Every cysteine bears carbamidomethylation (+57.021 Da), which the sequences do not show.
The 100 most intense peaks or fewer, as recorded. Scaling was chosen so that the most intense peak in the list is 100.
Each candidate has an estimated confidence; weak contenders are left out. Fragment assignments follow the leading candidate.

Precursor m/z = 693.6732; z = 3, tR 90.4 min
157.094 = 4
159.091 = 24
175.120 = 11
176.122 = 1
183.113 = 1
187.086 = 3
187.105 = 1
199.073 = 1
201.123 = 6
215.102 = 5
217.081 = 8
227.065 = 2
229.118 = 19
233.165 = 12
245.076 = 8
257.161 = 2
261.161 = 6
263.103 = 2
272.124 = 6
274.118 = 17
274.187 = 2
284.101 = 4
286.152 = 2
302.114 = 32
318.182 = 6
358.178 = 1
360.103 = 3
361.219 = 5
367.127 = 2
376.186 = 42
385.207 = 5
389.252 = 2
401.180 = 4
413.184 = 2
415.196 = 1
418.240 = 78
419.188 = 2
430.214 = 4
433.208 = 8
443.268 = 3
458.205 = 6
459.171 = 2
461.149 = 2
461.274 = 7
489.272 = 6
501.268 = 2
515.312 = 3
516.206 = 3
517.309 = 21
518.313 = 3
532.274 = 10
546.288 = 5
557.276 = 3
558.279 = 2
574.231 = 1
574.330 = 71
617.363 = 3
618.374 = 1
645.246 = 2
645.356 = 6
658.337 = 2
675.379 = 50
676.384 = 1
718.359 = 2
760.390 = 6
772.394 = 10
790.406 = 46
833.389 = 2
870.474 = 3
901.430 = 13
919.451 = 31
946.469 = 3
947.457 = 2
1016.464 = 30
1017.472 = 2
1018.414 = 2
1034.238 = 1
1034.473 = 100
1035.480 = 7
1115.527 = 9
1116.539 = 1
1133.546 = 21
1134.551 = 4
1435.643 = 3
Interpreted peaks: 159.091: Imm-W, 175.120: y1, 176.122: y1 M+1, 199.073: internal DT-H2O, 201.123: a2, 215.102: internal VD, 217.081: internal DT, 227.065: internal DE-H2O, 229.118: b2, 233.165: internal FI-CO, 245.076: internal DE, 257.161: y2-NH3, 261.161: internal FI, 263.103: internal DF, 272.124: internal GVD, 274.118: internal DW-CO, 274.187: y2, 302.114: internal DW, 318.182: internal FIG, 358.178: b3-H2O, 360.103: internal DED, 361.219: y3, 376.186: b3, 385.207: internal IGVD, 401.180: internal VDW, 418.240: y4, 433.208: internal DFIG, 458.205: internal GVDW, 459.171: internal VDED, 461.149: internal DEDT, 461.274: a4, 489.272: b4, 516.206: internal DWVD, 517.309: y5, 518.313: y5 M+1, 546.288: b5, 574.330: y6, 617.363: a6, 645.356: b6, 675.379: y7, 676.384: y7 M+1, 760.390: b7, 772.394: y8-H2O, 790.406: y8, 901.430: y9-H2O, 919.451: y9, 946.469: b8, 1016.464: y10-H2O, 1017.472: y10-H2O M+1, 1034.473: y10, 1035.480: y10 M+1, 1115.527: y11-H2O, 1116.539: y11-H2O M+1, 1133.546: y11, 1134.551: y11 M+1
Best hit: LDFIGVDWVDEDTGVGSVR
P(correct): 99%
Mods: none
Formula: C92H139N23O32
Calculated monoisotopic mass: 2077.9956 Da
Mass error: +1.0 ppm
Share of listed intensity explained: 92%
Bond coverage: 17 of 18
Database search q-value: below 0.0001

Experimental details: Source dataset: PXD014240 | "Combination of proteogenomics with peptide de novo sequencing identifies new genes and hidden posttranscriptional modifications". Derived from Sordaria macrospora. Sample conditions: strain: R19027 (wild type); genotype: wild type; genome: PRJNA391581; material: mycelium; time: 7 days; medium: BMM liquid medium; method: trypsin digestion, pH 8. The enzyme used for digestion was trypsin.